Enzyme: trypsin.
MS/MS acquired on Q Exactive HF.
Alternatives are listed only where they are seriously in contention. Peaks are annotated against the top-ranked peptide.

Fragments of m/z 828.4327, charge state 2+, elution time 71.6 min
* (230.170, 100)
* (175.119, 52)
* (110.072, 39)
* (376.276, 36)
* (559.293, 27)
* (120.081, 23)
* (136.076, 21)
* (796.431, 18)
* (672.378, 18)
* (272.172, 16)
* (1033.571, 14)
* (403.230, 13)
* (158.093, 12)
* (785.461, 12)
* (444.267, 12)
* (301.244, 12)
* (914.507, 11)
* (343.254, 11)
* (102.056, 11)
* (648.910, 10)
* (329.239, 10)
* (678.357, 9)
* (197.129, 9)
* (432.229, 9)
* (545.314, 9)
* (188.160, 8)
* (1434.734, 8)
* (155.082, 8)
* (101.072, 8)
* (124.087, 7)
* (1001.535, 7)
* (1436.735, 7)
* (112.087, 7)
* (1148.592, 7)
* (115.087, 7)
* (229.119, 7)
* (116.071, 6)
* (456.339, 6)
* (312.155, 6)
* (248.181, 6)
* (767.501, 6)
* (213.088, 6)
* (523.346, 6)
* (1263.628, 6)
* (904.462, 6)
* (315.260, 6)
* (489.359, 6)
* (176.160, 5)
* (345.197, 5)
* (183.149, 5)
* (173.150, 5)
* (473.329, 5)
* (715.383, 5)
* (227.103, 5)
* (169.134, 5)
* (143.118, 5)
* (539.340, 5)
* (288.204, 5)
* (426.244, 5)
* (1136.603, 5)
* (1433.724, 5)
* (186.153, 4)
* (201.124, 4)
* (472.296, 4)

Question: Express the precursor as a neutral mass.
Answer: Result 1654.851 Da; calc: (m/z − 1.00728) × 2.

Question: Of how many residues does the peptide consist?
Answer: 12 residues.

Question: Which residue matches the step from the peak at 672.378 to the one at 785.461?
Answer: The residue mass of leucine or isoleucine (L/I) is 113.084, which matches the gap of 113.083.

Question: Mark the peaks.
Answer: [(175.119, "y1"), (288.204, "y2"), (329.239, "b1"), (444.267, "b2"), (559.293, "b3"), (672.378, "b4"), (785.461, "b5"), (914.507, "b6"), (1001.535, "b7"), (158.093, "y1-17"), (678.357, "y6-64"), (1033.571, "y9-64"), (1148.592, "y10-64"), (1263.628, "y11-64"), (301.244, "a1"), (796.431, "precursor-64(2+)"), (102.056, "imm(E)"), (112.087, "imm(R-17)"), (136.076, "imm(Y)"), (230.170, "intact tag")]

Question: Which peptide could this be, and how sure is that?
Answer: [TMT6plex]-VDDLLESYM[Oxidation]GIR
Estimated probability: 0.99
Other contenders: -

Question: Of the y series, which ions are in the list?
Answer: y1 and y2.